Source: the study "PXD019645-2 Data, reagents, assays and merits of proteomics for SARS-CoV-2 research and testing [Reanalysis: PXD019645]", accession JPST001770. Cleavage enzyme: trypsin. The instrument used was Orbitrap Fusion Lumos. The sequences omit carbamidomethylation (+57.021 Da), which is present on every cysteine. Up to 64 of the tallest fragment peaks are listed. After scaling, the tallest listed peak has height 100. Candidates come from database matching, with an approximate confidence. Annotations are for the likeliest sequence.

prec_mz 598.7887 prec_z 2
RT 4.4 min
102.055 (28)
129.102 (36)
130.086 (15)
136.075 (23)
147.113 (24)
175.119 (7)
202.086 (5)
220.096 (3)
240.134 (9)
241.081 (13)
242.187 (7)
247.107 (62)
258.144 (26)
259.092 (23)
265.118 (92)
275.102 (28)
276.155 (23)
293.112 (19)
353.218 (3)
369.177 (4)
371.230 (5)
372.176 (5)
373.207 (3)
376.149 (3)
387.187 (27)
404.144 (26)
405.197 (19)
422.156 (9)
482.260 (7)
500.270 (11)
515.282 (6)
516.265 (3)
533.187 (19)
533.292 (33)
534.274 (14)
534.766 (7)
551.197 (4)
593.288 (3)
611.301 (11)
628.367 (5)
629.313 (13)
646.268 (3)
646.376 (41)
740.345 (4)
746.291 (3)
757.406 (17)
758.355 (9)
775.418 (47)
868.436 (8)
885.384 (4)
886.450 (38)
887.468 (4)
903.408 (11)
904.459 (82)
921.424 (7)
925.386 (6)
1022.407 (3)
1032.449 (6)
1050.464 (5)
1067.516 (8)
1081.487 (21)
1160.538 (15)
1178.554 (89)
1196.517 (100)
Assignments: [(147.113, "y1 +K"), (276.155, "y2 +E"), (405.197, "y3 +E"), (533.292, "y4 +K"), (646.376, "y5 +L"), (775.418, "y6 +E"), (904.459, "y7 +E"), (1067.516, "y8 +Y"), (293.112, "b2 +EY"), (422.156, "b3 +E"), (551.197, "b4 +E"), (921.424, "b7 +LKE"), (1050.464, "b8 +E"), (129.102, "y1-H2O"), (130.086, "y1-NH3"), (258.144, "y2-H2O"), (387.187, "y3-H2O"), (515.282, "y4-H2O"), (516.265, "y4-NH3"), (628.367, "y5-H2O"), (757.406, "y6-H2O"), (886.450, "y7-H2O"), (275.102, "b2-H2O"), (404.144, "b3-H2O"), (533.187, "b4-H2O"), (646.268, "b5-H2O"), (903.408, "b7-H2O"), (1032.449, "b8-H2O"), (102.055, "a1"), (265.118, "a2"), (241.081, "internal EE-H2O"), (242.187, "internal LK"), (259.092, "internal EE"), (353.218, "internal ELK-H2O"), (371.230, "internal ELK"), (372.176, "internal EEL"), (500.270, "internal EELK"), (136.075, "imm. Y")]
Proposed sequence: EYEELKEEK (0.99)
Formula: C52H81N11O21
Error: +1.7 ppm
Observed mass: 1195.563 Da
Order not shown by the fragments: none